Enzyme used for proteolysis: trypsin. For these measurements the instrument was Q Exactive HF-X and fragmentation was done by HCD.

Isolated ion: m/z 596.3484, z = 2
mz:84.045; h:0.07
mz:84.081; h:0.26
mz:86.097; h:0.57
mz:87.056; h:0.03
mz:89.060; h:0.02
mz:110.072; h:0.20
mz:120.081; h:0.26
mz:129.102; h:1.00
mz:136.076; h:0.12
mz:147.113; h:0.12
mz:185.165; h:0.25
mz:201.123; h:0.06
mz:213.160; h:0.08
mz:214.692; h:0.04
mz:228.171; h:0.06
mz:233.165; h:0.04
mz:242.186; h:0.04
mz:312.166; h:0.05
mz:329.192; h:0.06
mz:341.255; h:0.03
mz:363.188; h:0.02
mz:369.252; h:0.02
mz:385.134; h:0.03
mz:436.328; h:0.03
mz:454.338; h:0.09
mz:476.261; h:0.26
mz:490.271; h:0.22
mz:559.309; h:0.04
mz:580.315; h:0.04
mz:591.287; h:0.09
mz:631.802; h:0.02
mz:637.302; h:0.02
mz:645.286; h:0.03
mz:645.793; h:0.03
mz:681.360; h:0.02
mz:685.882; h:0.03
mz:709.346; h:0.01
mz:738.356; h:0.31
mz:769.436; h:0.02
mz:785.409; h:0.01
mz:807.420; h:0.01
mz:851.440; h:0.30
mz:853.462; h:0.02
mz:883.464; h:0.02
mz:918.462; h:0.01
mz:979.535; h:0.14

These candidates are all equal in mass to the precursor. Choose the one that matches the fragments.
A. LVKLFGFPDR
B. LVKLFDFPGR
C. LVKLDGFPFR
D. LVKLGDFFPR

B, peptide LVKLFDFPGR. Matching the b and y ions to the spectrum gives 8 for A, 10 for B, 8 for C and 7 for D.

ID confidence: 0.99
Peak identities:
86.097	L/I immonium
738.356	y6
851.440	y7
84.081	K-NH3 immonium
476.261	y4
120.081	F immonium
185.165	a2
490.271	y8^2
979.535	y8
454.338	b4
591.287	y5
213.160	b2
228.171	VK internal
329.192	y3
312.166	y3-NH3
242.186	KL internal
436.328	b4-H2O
341.255	b3